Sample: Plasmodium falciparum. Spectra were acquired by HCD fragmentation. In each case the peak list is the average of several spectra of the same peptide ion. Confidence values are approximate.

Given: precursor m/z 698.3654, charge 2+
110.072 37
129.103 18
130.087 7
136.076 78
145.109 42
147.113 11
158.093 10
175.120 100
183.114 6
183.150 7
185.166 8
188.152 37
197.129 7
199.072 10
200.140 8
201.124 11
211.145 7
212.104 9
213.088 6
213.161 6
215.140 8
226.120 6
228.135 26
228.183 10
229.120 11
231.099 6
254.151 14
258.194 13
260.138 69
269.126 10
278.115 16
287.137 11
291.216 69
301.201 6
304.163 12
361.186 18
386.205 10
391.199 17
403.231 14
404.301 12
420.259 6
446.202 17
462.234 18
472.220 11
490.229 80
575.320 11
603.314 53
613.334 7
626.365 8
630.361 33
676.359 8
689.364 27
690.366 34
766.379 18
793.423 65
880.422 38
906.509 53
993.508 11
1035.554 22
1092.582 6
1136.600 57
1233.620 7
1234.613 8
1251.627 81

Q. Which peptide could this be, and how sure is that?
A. {"[+144.1021]-DTELYNIVER": "99%"}

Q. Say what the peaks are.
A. 175.12 is y1; 304.16 is y2; 403.23 is y3; 630.36 is y5; 793.42 is y6; 906.51 is y7; 1035.55 is y8; 1136.60 is y9; 260.14 is b1; 361.19 is b2; 490.23 is b3; 603.31 is b4; 766.38 is b5; 880.42 is b6; 993.51 is b7; 1092.58 is b8; 158.09 is y1-NH3; 287.14 is y2-NH3; 386.21 is y3-NH3; 613.33 is y5-NH3; 472.22 is b3-H2O; 462.23 is a3; 575.32 is a4; 689.36 is precursor-H2O(2+); 185.17 is internal IV-CO; 200.14 is internal NI-CO; 201.12 is internal VE-CO; 213.09 is internal TE-H2O; 213.16 is internal IV; 228.14 is internal NI; 229.12 is internal VE; 231.10 is internal TE; 278.12 is internal YN; 391.20 is internal LYN; 136.08 is Y immonium; 145.11 is cleaved tag

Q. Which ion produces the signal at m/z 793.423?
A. m/z 793.423 is identified as y6, representing the last 6 residues (YNIVER), charge 1+.

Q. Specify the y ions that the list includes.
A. y1, y2, y3, y5, y6, y7, y8 and y9.

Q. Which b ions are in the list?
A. b1, b2, b3, b4, b5, b6, b7 and b8.